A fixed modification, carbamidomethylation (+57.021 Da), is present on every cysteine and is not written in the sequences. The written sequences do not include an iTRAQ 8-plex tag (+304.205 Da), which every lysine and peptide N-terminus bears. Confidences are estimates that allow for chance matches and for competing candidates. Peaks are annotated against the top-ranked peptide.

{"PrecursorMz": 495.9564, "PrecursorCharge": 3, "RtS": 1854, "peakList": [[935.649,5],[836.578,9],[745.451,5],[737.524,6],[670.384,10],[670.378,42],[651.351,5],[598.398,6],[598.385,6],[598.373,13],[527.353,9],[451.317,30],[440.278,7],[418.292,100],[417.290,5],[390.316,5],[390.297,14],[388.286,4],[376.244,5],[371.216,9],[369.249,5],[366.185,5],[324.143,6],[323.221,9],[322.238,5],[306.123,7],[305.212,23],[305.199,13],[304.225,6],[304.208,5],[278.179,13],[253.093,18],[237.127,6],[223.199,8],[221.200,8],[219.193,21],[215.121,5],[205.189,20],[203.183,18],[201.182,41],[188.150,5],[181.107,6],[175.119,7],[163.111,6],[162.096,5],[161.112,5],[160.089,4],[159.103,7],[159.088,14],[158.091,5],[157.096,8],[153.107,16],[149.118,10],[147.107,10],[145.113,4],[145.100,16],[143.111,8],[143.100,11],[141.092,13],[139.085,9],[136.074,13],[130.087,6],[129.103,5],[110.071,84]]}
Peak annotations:
- 451.317: y1
- 598.385: y2
- 745.451: y3
- 418.292: b1
- 278.179: b2++
- 670.384: b3
- 371.216: b4++
- 390.297: a1
- 527.353: a2
- 110.071: immonium H
- 305.212: whole tag
Leading candidate: LHDAFFK (confidence 0.99)
Mods: only the fixed ones
Monoisotopic mass: 1484.8601 Da
Explained intensity: 37%
Bond coverage: 6 of 6
Protein match: PSP proline-rich domain-containing protein (SF3B2, A0ABI8ART7)
Order not fixed by the main ion series: none

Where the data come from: Organism of origin: Felis catus. Recorded for this sample: time: 7 days post-infection. The digest was prepared with trypsin. Spectra from TripleTOF 5600.